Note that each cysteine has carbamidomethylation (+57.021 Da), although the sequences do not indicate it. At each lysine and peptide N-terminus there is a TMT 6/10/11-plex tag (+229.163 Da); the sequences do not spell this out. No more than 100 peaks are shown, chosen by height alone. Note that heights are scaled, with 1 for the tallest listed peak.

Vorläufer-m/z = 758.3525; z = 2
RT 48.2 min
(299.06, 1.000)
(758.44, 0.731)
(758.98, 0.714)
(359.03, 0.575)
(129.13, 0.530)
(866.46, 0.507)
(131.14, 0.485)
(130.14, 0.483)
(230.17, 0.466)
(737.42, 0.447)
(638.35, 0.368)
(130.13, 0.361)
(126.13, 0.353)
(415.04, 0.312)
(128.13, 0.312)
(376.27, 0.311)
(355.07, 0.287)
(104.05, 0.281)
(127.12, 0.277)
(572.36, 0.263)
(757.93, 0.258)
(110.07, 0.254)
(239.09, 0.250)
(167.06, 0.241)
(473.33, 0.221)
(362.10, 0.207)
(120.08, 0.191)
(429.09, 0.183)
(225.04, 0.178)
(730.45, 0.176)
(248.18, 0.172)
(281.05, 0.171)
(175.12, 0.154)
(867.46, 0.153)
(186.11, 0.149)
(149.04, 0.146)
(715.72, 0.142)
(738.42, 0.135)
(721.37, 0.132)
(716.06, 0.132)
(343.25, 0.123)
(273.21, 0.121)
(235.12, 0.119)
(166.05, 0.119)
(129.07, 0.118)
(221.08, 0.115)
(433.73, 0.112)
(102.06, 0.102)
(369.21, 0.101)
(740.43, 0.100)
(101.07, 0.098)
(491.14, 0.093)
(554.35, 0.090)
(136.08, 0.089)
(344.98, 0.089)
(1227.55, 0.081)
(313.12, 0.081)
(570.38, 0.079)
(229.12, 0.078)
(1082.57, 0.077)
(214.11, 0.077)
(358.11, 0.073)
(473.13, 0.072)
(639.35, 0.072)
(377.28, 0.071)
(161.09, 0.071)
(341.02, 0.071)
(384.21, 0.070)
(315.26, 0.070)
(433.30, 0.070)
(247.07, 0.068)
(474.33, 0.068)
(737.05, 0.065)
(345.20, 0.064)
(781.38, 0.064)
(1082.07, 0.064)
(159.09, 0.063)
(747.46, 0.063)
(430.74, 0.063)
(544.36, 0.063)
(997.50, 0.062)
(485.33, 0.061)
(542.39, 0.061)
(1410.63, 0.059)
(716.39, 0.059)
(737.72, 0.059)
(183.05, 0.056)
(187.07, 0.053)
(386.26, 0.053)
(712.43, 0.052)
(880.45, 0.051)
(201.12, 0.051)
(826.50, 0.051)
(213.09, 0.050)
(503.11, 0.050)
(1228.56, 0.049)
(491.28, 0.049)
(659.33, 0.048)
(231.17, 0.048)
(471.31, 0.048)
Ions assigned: 161.09 y2 +AA, 491.28 b3 +GFG, 638.35 b4 +F, 737.42 b5 +V, 866.46 b6 +E, 997.50 b7 +M, 1227.55 b9 +DD, 102.06 imm(E), 104.05 imm(M), 120.08 imm(F), 230.17 intact tag, 126.13 tag reporter, 127.12 tag reporter, 128.13 tag reporter, 129.13 tag reporter, 130.13 tag reporter, 130.14 tag reporter, 131.14 tag reporter, 231.17 intact tag M+1, 639.35 b4 M+1, 738.42 b5 M+1, 867.46 b6 M+1, 1228.56 b9 M+1
Shortlist:
#1 GFGFVEMDDAGAA [99%]
Mods: only the fixed ones | Molecular formula: C64[13C]4H99N14[15N]O22S | Monoisotopic mass: 1514.6914 Da | Mass error: -0.7 ppm | Bond coverage: 7 of 12 | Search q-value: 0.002 | Observed mass: 1514.690 Da | Specificity: one end was not made by the enzyme | Residues the ladder does not order: G1-G3, A10-G11

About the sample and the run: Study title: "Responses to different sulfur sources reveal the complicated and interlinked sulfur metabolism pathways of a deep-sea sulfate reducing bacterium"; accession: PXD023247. Source species: Oceanidesulfovibrio marinus. The sample: run type: fraction series; strain: CS1; material: cells. Proteolytic enzyme: trypsin. MS instrument: Q Exactive Plus | fragmentation: HCD.